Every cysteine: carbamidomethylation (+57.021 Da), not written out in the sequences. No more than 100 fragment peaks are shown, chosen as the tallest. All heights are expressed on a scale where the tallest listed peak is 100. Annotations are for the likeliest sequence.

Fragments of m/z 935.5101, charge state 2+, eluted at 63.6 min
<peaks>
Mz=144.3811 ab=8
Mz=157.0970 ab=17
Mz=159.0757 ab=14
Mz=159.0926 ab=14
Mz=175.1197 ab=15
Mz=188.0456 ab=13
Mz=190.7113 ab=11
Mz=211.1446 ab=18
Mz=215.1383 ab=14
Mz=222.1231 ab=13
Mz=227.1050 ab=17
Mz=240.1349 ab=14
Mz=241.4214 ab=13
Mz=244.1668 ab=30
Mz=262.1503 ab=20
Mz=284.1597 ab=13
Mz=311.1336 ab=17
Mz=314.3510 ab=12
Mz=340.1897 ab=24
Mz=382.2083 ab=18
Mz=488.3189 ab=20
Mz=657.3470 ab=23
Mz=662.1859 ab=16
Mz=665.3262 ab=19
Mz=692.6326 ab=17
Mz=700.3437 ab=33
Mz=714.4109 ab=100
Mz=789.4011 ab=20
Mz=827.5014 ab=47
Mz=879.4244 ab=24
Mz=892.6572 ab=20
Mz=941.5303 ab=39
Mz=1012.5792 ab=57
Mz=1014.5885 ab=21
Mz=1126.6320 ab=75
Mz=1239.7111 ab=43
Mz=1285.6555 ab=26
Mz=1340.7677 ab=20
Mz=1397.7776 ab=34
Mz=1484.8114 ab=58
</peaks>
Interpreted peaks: {"b2": 157.0970, "internal TG": 159.0757, "y1": 175.1197, "internal LP": 211.1446, "internal TL": 215.1383, "internal PE": 227.1050, "b3-H2O": 240.1349, "y2": 262.1503, "internal LPE": 340.1897, "y4": 488.3189, "y6": 714.4109, "y7": 827.5014, "y8": 941.5303, "y9": 1012.5792, "y10": 1126.6320, "y11": 1239.7111, "y12": 1340.7677, "y13": 1397.7776, "y14": 1484.8114}
Possible peptides: {"GVTGASGTLNANLPELLSR": "90%"}
Chemical formula: C79H136N24O28 | Monoisotopic mass: 1868.9956 Da | Precursor mass error: +5.4 ppm | Explained intensity: 63% | Protein: Tryptophan synthase (MMYC01_201507, A0A175WEK8) | Peptide ends: one end was not made by the enzyme | Residues whose order the peaks leave open: G1-V2, T3-A5, P14-E15

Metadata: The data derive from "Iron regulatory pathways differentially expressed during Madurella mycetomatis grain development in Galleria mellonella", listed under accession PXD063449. Sample species: Madurella mycetomatis. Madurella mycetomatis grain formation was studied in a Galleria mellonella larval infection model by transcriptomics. Sample details: strain: MM55; material: mycelia; treatment: iron limitation; time: 7 days; medium: iron-deplete yeast nitrogen base with glucose and glutamine, pH 6.5; extract: SDS lysate, FASP tryptic digest. Digestion protease: trypsin. Instrument = Q Exactive; fragmentation = HCD.